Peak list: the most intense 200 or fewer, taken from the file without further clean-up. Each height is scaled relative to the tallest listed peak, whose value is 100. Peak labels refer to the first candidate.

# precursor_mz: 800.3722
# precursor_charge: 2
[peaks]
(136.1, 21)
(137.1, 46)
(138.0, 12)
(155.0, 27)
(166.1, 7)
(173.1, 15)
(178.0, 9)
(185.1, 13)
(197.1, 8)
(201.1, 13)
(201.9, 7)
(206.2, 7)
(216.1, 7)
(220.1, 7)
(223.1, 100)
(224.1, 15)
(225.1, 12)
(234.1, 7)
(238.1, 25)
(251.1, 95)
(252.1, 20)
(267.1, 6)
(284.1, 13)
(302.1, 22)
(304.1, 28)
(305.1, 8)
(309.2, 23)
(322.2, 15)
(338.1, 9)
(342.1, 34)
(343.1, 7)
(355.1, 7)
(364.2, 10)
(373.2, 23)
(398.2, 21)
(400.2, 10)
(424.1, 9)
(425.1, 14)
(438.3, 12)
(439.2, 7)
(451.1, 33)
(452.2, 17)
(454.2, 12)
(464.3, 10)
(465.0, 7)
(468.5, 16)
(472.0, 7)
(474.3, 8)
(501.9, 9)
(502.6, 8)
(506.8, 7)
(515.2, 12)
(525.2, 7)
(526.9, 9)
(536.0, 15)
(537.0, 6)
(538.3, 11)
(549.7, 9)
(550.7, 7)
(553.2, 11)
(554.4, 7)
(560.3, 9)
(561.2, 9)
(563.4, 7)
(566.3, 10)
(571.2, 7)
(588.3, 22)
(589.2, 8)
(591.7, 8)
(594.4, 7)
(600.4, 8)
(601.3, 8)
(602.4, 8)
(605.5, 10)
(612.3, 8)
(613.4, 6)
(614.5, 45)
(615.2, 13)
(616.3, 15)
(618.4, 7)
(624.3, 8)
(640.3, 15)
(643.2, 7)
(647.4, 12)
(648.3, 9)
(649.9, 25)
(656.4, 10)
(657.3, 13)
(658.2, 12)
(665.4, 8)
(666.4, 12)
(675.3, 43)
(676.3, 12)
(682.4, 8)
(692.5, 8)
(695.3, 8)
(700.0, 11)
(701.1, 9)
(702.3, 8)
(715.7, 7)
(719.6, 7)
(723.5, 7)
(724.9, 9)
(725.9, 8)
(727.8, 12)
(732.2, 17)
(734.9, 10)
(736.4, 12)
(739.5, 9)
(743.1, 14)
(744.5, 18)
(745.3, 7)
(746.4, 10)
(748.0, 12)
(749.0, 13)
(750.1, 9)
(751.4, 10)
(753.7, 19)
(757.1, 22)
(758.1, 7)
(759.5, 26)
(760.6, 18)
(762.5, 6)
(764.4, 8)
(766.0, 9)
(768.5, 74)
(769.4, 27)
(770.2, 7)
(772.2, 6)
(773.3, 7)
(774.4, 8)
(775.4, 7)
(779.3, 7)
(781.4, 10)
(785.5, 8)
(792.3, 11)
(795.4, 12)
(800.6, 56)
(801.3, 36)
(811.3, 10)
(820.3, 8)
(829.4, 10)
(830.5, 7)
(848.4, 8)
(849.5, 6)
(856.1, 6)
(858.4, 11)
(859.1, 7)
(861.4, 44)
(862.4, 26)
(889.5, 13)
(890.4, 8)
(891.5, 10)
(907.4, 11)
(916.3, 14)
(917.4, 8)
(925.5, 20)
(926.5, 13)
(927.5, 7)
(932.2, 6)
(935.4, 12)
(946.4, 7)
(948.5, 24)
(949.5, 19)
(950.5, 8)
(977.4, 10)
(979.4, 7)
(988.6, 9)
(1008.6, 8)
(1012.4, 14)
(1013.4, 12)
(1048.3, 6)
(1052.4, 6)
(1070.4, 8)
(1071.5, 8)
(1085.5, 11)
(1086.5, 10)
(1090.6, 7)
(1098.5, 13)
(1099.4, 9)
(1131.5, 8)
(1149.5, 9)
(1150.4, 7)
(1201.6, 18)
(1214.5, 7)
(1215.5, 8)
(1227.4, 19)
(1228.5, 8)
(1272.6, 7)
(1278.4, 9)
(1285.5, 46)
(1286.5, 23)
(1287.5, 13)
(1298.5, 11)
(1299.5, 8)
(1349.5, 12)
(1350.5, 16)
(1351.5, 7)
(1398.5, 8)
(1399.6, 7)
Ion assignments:
136.1,Y immonium
137.1,y1-H2O
155.0,y1
223.1,a2
251.1,b2
284.1,y2-H2O
302.1,y2
304.1,b3-H2O
322.2,b3
373.2,y3
451.1,b4
588.3,b5
589.2,b5 iso1
614.5,b10++
665.4,y5
675.3,b6
676.3,b6 iso1
811.3,y6-NH3
907.4,y7-H2O or a8
925.5,y7
926.5,y7 iso1
935.4,b8
1012.4,y8
1098.5,b9
1099.4,b9 iso1
1131.5,y9-H2O
1149.5,y9
1150.4,y9 iso1
1227.4,b10
1228.5,b10 iso1
1298.5,b11
1299.5,b11 iso1
1349.5,y11
Top candidate: HLAEHSPYYEAM[Oxidation]K[Label:13C(6)15N(2)]
Confidence: 0.99
Lower-ranked matches: nothing close
Formula: C65[13C]6H102N16[15N]2O22S
Monoisotopic mass: 1598.7279 Da
Precursor mass error: +1.2 ppm
Protein's organism: Homo sapiens
Observed mass: 1598.730 Da

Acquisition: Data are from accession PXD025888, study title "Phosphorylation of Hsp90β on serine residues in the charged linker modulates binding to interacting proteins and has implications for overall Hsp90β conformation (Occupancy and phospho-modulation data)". Organism of origin: Homo sapiens. Acquisition instrument: Orbitrap Fusion. Fragments were measured at unit resolution, so match them within 0.5 m/z.